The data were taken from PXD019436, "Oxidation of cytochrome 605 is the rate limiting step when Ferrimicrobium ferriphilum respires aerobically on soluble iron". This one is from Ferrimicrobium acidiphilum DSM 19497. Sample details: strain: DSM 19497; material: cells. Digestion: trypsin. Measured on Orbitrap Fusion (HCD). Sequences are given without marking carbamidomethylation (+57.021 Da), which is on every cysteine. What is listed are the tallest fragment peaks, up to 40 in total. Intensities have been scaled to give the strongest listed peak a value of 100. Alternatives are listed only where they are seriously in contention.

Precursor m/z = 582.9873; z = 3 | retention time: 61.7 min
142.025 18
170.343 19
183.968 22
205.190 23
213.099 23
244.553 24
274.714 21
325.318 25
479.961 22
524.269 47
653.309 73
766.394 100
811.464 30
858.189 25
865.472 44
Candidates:
1. LLGDDLALAVLEAFMR - 90%
Modifications: none
Mass error: +0.8 ppm
Intensity explained: 57%
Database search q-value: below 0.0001
Protein: Ribose-5-phosphate isomerase B (rpiB, A0A0D8FV44)
Protein's organism: Ferrimicrobium acidiphilum
Measured neutral mass: 1745.940 Da
What each peak is: y6+ (766.39) | y5+ (653.31) | y4+ (524.27) | y7+ (865.47) | b8+ (811.46)